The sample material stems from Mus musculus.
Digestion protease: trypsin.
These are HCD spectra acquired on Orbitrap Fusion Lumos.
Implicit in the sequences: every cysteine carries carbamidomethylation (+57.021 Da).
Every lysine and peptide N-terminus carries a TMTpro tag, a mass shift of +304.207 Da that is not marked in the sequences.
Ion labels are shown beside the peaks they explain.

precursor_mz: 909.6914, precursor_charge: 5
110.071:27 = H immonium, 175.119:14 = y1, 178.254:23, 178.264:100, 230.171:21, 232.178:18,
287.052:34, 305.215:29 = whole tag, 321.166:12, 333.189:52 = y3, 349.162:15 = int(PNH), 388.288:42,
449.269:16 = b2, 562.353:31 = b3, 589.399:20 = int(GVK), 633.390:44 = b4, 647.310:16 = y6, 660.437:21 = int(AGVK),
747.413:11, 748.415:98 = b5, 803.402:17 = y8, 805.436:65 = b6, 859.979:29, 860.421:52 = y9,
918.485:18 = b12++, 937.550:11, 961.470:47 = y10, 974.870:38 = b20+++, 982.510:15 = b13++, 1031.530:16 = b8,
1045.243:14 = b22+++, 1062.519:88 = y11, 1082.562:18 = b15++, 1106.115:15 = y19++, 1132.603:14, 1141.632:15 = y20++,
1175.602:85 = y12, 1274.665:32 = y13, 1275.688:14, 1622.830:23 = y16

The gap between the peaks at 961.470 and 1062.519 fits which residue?
The gap equals 101.049 and corresponds to threonine (T), which has a residue mass of 101.048.

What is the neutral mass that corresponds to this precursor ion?
Evaluating 5 × (m/z − 1.00728) gives 4543.421 Da.

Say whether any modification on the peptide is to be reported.
No, none.

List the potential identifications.
1. GSLADGPEENKEQAEVAGVKPNHVLTTGGVQADASR (99%)

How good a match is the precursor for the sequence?
theoretical_mz=909.6890; error=+2.6 ppm.

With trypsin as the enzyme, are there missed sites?
1, located after K11.

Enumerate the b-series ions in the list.
b2, b3, b4, b5, b6, b8, b12, b13, b15, b20 and b22.